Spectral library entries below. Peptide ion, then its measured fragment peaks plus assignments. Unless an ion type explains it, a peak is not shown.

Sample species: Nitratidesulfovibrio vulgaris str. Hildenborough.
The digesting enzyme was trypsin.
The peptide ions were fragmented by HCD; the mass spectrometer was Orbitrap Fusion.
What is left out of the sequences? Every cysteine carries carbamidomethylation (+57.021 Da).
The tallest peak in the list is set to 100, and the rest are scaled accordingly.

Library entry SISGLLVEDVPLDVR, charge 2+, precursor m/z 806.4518
173.129 33 a2
199.181 16 internal-LL-CO
227.176 37 internal-LL
258.146 20 internal-ISG
274.188 83 y2
327.168 37 b4-H2O
371.232 12 internal-ISGL
440.253 55 b5-H2O
553.333 13 b6-H2O
599.353 62 y5
698.422 49 y6
813.451 40 y7
942.492 100 y8
1041.562 98 y9
1154.648 95 y10
Estimated probability: 0.98